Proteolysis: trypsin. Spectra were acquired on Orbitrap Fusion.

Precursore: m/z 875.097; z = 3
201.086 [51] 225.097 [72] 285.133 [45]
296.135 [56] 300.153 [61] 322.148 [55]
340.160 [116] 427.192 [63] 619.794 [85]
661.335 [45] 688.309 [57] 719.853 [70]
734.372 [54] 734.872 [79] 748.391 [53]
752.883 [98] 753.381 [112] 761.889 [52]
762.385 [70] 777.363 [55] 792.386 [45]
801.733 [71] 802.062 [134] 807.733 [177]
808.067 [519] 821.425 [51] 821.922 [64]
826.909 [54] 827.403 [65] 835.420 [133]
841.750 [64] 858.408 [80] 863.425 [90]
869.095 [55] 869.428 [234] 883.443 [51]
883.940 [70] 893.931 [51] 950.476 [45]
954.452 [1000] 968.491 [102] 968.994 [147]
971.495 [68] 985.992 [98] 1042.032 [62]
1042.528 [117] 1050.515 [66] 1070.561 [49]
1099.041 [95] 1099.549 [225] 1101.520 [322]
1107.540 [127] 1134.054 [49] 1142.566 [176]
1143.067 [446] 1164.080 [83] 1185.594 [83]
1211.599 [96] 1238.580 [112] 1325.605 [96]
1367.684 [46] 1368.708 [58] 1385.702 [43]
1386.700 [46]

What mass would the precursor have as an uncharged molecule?
By the relation M = (m/z − 1.00728) × 3, M is 2622.269 Da.

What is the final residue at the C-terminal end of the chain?
Arginine, R.

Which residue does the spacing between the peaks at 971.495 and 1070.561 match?
The distance between the peaks is 99.066, which fits the residue mass of valine (V), 99.068.

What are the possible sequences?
{"TTHSNFGLLVDLSHFPTTYETSR": "confident"}

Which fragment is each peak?
| m/z | ion |
|---|---|
| 954.45 | y8 |
| 1101.52 | y9 |
| 1238.58 | y10 |
| 619.79 | y10^2+ |
| 1325.61 | y11 |
| 719.85 | y12^2+ |
| 777.36 | y13^2+ |
| 826.91 | y14^2+ |
| 883.44 | y15^2+ |
| 968.49 | y17^2+ |
| 1042.03 | y18^2+ |
| 1099.04 | y19^2+ |
| 1142.57 | y20^2+ |
| 807.73 | y21^3+ |
| 340.16 | b3 |
| 427.19 | b4 |
| 688.31 | b6 |
| 858.41 | b8 |
| 971.50 | b9 |
| 1070.56 | b10 |
| 1185.59 | b11 |
| 1385.70 | b13 |
| 761.89 | b14^2+ |
| 835.42 | b15^2+ |
| 883.94 | b16^2+ |
| 1134.05 | y20-17^2+ |
| 322.15 | b3-18 |
| 1367.68 | b13-18 |
| 752.88 | b14-18^2+ |
| 753.38 | b14-17^2+ |
| 869.10 | p-18^3+ |
| 869.43 | p-17^3+ |
| 225.10 | int(HS) |
| 285.13 | int(HF) |
| 300.15 | int(PTT) |
| 762.39 | b14^2+ iso1 |
| 827.40 | y14^2+ iso1 |
| 968.99 | y17^2+ iso1 |
| 1042.53 | y18^2+ iso1 |
| 1099.55 | y19^2+ iso1 |
| 1143.07 | y20^2+ iso1 |
| 1386.70 | b13 iso1 |